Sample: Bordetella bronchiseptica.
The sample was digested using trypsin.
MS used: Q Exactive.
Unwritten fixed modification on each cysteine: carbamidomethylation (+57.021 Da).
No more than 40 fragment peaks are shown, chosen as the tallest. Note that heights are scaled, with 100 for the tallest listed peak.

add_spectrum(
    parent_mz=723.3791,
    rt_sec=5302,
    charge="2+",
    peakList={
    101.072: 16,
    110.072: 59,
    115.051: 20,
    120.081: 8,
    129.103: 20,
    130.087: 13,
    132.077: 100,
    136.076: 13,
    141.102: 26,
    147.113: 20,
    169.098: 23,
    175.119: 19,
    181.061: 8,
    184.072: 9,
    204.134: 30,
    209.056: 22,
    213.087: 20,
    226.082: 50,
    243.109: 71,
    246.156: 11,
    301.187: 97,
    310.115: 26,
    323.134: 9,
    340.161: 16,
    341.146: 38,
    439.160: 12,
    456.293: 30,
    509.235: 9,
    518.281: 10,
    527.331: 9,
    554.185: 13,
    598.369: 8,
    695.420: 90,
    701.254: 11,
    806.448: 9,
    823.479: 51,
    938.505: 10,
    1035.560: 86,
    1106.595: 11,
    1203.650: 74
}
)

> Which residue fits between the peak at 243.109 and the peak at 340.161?
Between the peaks lies a gap of 97.052, matching proline (P), for which the residue mass is 97.053.

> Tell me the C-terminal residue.
It is arginine (R).

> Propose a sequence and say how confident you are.
NQPAPDQPAAPLAR
Reliability: confident, 99%
Lower-ranked matches: none

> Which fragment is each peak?
175.119 -> y1 +R; 246.156 -> y2 +A; 456.293 -> y4 +PL; 527.331 -> y5 +A; 598.369 -> y6 +A; 695.420 -> y7 +P; 823.479 -> y8 +Q; 938.505 -> y9 +D; 1035.560 -> y10 +P; 518.281 -> y10(2+); 1106.595 -> y11 +A; 1203.650 -> y12 +P; 243.109 -> b2 +NQ; 340.161 -> b3 +P; 806.448 -> y8-NH3; 226.082 -> b2-NH3; 323.134 -> b3-NH3; 141.102 -> int PA-CO; 169.098 -> int PA; 213.087 -> int PD; 341.146 -> int PDQ; 509.235 -> int PAPDQ; 101.072 -> imm. Q
Further peaks fit a co-eluting peptide: DGHEDFLESDPGK/2 at m/z 723.31, with 147.113 -> y1; 204.134 -> y2; 301.187 -> y3; 310.115 -> b3; 439.160 -> b4; 554.185 -> b5; 701.254 -> b6